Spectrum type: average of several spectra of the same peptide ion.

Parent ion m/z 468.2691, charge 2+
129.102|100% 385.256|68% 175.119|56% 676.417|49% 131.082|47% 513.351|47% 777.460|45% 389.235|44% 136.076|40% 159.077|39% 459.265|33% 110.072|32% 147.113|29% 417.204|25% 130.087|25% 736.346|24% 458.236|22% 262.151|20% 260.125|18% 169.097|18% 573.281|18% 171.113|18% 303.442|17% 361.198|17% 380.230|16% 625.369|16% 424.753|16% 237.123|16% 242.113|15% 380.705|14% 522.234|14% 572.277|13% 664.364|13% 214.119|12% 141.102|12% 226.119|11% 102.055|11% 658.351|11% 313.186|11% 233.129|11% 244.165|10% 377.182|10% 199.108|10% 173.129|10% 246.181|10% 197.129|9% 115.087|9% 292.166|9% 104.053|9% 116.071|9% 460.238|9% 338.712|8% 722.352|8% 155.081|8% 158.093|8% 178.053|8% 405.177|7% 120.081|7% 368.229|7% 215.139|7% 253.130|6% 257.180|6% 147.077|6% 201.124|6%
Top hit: SATYKPLR - 99%
Modifications: none
Elemental formula: C42H70N12O12
Calculated mass: 934.5236 Da
Intensity explained: 46%
Residues the ladder does not order: P6-L7
Explained peaks:
131.082 a2
136.076 immonium Y
158.093 y1-NH3
159.077 b2
175.119 y1
242.113 b3-H2O
257.180 y4^2+
260.125 b3
292.166 YK internal
338.712 y5^2+
368.229 y3-NH3
380.230 y6-H2O^2+
385.256 y3
389.235 y6^2+
405.177 b4-H2O
424.753 y7^2+
459.265 p-H2O^2+
513.351 y4
676.417 y5
777.460 y6

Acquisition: Sample species: Escherichia coli. Precursors were fragmented using HCD.